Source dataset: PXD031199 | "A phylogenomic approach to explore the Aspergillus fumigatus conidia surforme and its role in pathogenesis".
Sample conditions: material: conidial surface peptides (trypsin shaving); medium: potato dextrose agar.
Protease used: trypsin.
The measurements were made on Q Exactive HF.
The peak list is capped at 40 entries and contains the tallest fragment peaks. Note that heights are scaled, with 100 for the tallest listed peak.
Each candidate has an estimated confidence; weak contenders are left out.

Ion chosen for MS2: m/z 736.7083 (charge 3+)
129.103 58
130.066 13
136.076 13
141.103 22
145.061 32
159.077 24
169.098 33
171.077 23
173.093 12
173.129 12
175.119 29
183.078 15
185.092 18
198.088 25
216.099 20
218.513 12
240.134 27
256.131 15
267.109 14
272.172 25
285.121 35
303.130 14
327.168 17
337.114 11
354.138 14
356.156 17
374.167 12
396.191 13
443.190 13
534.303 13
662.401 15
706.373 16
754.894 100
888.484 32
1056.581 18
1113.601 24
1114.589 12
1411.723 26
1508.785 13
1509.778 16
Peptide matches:
#1 SGASASPAAPPSNGPAPEKYVPR [secure, 99%]
Elemental formula: C96H150N28O32
Calculated mass: 2207.0971 Da
Cleavages seen: 13 of 22
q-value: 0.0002
Order not shown by the fragments: S1-G2, S6-A9, P11-N13, P15-A16, P17-E18, Y20-V21
Identified fragments: immonium Y 136.076; int. PA-CO 141.103; b2 145.061; int. AS 159.077; int. PA 169.098; y1 175.119; int. SP 185.092; b3-H2O 198.088; b3 216.099; int. PAA 240.134; int. ASP 256.131; y2 272.172; b4-H2O 285.121; b4 303.130; int. ASPA 327.168; b5-H2O 356.156; b5 374.167; int. PPSN 396.191; b6-H2O 443.190; y4 534.303; y5 662.401; y13++ 706.373; y14++ 754.894; y7 888.484; y9 1056.581; y10 1113.601; y13 1411.723; y14 1508.785; y14 13C 1509.778